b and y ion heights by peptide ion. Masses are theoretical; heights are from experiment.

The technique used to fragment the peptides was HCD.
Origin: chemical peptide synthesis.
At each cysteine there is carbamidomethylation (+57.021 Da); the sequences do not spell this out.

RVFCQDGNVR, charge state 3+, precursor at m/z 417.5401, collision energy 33
175.119(100%) "y1"
256.177(45%) "b2"
274.187(48%) "y2"
388.230(9%) "y3"
403.245(75%) "b3"
445.252(70%) "y4"
560.279(51%) "y5"
563.276(21%) "b4"
688.337(14%) "y6"
691.334(6%) "b5"

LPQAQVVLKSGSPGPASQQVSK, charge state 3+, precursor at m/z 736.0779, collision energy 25
147.113(5%) "y1"
211.144(16%) "b2"
234.145(17%) "y2"
333.213(6%) "y3"
339.203(12%) "b3"
410.240(18%) "b4"
422.730(12%) "y8^2"
451.241(2%) "y9^2"
461.272(4%) "y4"
489.311(1%) "b9^2"
499.767(97%) "y10^2"
532.827(6%) "b10^2"
538.298(17%) "b5"
543.283(7%) "y11^2"
561.338(3%) "b11^2"
571.794(1%) "y12^2"
589.330(4%) "y5"
604.854(11%) "b12^2"
615.310(2%) "y13^2"
637.367(21%) "b6"
653.380(5%) "b13^2"
676.362(7%) "y6"
679.357(18%) "y14^2"
681.891(8%) "b14^2"
730.417(60%) "b15^2"
735.899(19%) "y15^2"
747.400(3%) "y7"
765.936(2%) "b16^2"
785.433(32%) "y16^2"
809.452(1%) "b17^2"
834.968(34%) "y17^2"
844.452(20%) "y8"
849.519(18%) "b8"
873.481(2%) "b18^2"
898.997(28%) "y18^2"
901.474(19%) "y9"
934.515(53%) "y19^2"
937.510(3%) "b19^2"
977.614(5%) "b9"
987.044(6%) "b20^2"
998.527(100%) "y10"
998.545(100%) "y20^2"
1030.560(3%) "b21^2"
1047.071(10%) "y21^2"
1064.646(3%) "b10"
1085.559(6%) "y11"
1121.668(2%) "b11"
1142.580(10%) "y12"
1208.700(22%) "b12"
1229.612(16%) "y13"
1357.707(4%) "y14"
1362.774(2%) "b14"
1470.791(2%) "y15"
1569.859(2%) "y16"

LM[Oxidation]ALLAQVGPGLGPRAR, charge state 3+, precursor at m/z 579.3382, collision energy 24
175.119(1%) "y1"
261.127(13%) "b2"
332.164(14%) "b3"
412.248(2%) "y8^2"
440.759(10%) "y9^2"
445.248(9%) "b4"
490.293(6%) "y10^2"
554.323(11%) "y11^2"
558.332(17%) "b5"
589.841(41%) "y12^2"
629.369(2%) "b6"
646.383(44%) "y13^2"
702.925(24%) "y14^2"
738.444(100%) "y15^2"
811.962(9%) "y16^2"
856.496(1%) "b8"

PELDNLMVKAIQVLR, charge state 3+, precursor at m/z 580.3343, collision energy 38
175.119(26%) "y1"
227.103(40%) "b2"
288.203(7%) "y2"
340.187(9%) "b3"
387.271(13%) "y3"
414.277(12%) "y7^2"
455.214(15%) "b4"
515.330(30%) "y4"
529.331(7%) "y9^2"
569.257(21%) "b5"
585.873(6%) "y10^2"
628.414(42%) "y5"
642.895(5%) "y11^2"
682.341(21%) "b6"
699.451(100%) "y6"
756.950(12%) "y13^2"
821.471(14%) "y14^2"
827.546(77%) "y7"
926.615(54%) "y8"
1057.655(34%) "y9"
1170.739(6%) "y10"

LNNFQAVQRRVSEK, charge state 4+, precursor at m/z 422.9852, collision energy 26
147.113(9%) "y1"
228.134(21%) "b2"
334.533(1%) "y8^3"
342.177(2%) "b3"
358.212(4%) "y9^3"
400.898(9%) "y10^3"
449.921(30%) "y11^3"
451.762(1%) "y7^2"
462.256(2%) "y4"
487.936(88%) "y12^3"
489.246(1%) "b4"
501.296(4%) "y8^2"
514.943(44%) "b13^3"
525.950(100%) "y13^3"
536.815(23%) "y9^2"
600.844(38%) "y10^2"
674.378(38%) "y11^2"
731.400(11%) "y12^2"

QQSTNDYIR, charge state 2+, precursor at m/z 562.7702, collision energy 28
175.119(30%) "y1"
257.124(16%) "b2"
288.203(19%) "y2"
391.196(3%) "y6^2"
451.266(33%) "y3"
566.293(25%) "y4"
680.336(57%) "y5"
781.384(32%) "y6"
868.416(100%) "y7"
996.474(4%) "y8"

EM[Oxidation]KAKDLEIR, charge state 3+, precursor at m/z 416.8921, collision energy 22
175.119(14%) "y1"
265.668(14%) "y4^2"
277.085(8%) "b2"
288.203(79%) "y2"
302.660(6%) "b5^2"
323.182(11%) "y5^2"
360.173(12%) "b6^2"
387.229(16%) "y6^2"
416.715(19%) "b7^2"
422.748(45%) "y7^2"
476.217(4%) "b4"
481.237(5%) "b8^2"
486.795(100%) "y8^2"
530.330(60%) "y4"
537.779(3%) "b9^2"
560.313(19%) "y9^2"
604.312(4%) "b5"
645.357(54%) "y5"
719.339(2%) "b6"
773.452(2%) "y6"
844.489(2%) "y7"

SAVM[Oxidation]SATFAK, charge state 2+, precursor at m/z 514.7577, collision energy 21
147.113(6%) "y1"
159.076(18%) "b2"
218.150(4%) "y2"
258.145(21%) "b3"
365.218(4%) "y3"
386.189(4%) "y7^2"
405.180(14%) "b4"
435.723(100%) "y8^2"
466.266(6%) "y4"
471.242(11%) "y9^2"
492.212(3%) "b5"
537.303(6%) "y5"
563.249(2%) "b6"
624.335(26%) "y6"
771.371(45%) "y7"
870.439(17%) "y8"
882.403(2%) "b9"

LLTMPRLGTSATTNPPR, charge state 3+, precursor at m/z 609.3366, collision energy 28
175.119(1%) "y1"
185.116(1%) "y3^2"
227.175(12%) "b2"
242.137(1%) "y4^2"
272.172(1%) "y2"
292.661(1%) "y5^2"
328.223(5%) "b3"
343.185(1%) "y6^2"
369.224(6%) "y3"
413.254(1%) "b7^2"
483.267(3%) "y4"
584.315(4%) "y5"
635.847(1%) "y12^2"
684.373(27%) "y13^2"
685.363(8%) "y6"
749.893(12%) "y14^2"
756.400(1%) "y7"
800.417(100%) "y15^2"
843.432(1%) "y8"
856.959(10%) "y16^2"
1001.501(1%) "y10"
1114.585(1%) "y11"
1141.640(1%) "b11"